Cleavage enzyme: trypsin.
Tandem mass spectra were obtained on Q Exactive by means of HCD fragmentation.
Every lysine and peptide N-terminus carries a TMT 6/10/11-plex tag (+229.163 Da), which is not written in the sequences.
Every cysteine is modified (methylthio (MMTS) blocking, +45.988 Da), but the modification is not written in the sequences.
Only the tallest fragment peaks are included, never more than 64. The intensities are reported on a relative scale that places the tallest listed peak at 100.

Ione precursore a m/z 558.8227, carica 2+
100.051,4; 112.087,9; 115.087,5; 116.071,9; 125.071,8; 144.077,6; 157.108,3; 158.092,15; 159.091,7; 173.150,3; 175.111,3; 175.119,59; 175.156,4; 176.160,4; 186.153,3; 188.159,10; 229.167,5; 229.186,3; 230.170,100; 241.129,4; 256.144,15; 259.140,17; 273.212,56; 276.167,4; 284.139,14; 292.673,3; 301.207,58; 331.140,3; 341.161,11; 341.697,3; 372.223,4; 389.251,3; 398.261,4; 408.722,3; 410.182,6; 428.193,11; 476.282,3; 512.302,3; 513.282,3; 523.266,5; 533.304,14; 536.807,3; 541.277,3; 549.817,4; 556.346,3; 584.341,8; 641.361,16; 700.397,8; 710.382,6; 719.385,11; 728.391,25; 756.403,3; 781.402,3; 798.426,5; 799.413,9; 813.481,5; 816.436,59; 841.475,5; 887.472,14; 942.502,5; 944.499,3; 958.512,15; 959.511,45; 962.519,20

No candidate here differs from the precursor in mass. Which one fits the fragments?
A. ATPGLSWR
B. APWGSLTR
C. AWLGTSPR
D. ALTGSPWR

Answer: B, APWGSLTR. A count of matched b and y ions gives 4 for A, 14 for B, 5 for C and 4 for D.

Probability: 0.99
Matched peaks: 112.09 imm. R-NH3; 157.11 y1-H2O+; 158.09 y1-NH3+; 159.09 imm. W; 175.12 y1+; 230.17 tag ion; 256.14 internal PW-CO; 259.14 y2-NH3+; 273.21 a1+; 276.17 y2+; 284.14 internal PW; 301.21 b1+; 331.14 internal WGS; 341.16 internal PWG; 372.22 y3-NH3+; 389.25 y3+; 398.26 b2+; 408.72 y7++; 428.19 internal PWGS; 476.28 y4+; 533.30 y5+; 541.28 internal PWGSL; 549.82 p-H2O++; 556.35 a3+; 584.34 b3+; 641.36 b4+; 700.40 a5+; 710.38 b5-H2O+; 719.39 y6+; 728.39 b5+; 798.43 y7-H2O+; 799.41 y7-NH3+; 813.48 a6+; 816.44 y7+; 841.48 b6+